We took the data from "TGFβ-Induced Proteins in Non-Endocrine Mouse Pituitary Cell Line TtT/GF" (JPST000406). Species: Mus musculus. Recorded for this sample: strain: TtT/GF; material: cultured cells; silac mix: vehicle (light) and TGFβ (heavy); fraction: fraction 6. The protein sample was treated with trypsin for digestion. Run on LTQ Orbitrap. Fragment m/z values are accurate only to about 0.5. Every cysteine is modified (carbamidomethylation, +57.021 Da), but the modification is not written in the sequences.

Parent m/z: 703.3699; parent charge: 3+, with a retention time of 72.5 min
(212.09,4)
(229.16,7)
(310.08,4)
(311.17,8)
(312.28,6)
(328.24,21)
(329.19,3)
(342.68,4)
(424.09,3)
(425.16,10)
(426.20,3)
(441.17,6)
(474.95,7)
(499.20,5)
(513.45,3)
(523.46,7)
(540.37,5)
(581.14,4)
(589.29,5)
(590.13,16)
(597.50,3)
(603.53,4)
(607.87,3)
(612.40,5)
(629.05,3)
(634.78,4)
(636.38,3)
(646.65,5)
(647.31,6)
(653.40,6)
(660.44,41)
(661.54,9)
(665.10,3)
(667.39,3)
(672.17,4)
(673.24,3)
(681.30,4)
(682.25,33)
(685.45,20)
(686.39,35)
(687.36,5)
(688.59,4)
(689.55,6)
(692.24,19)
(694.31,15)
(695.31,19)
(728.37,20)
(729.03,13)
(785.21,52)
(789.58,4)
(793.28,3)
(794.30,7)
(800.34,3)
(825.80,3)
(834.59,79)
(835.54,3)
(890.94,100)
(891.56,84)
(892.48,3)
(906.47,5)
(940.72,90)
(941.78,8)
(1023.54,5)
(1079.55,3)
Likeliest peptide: NNVLVLYSESEVAAESHLK[Label:13C(6)] (probable)
Calculated mass: 2107.0893 Da; Intensity explained: 46%; Bond coverage: 6 of 18; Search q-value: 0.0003; Protein match: Protein disulfide-isomerase A5 (Pdia5, Q921X9); Protein positions: 45-63; Order not shown by the fragments: Y7-S8, E9-K19
Fragment ions: 229.16 (b2), 311.17 (b3-NH3), 328.24 (b3), 441.17 (b4), 540.37 (b5), 603.53 (y11 2+), 636.38 (b6-NH3), 653.40 (b6), 728.37 (y13 2+), 785.21 (y14 2+), 834.59 (y15 2+), 890.94 (y16 2+), 940.72 (y17 2+)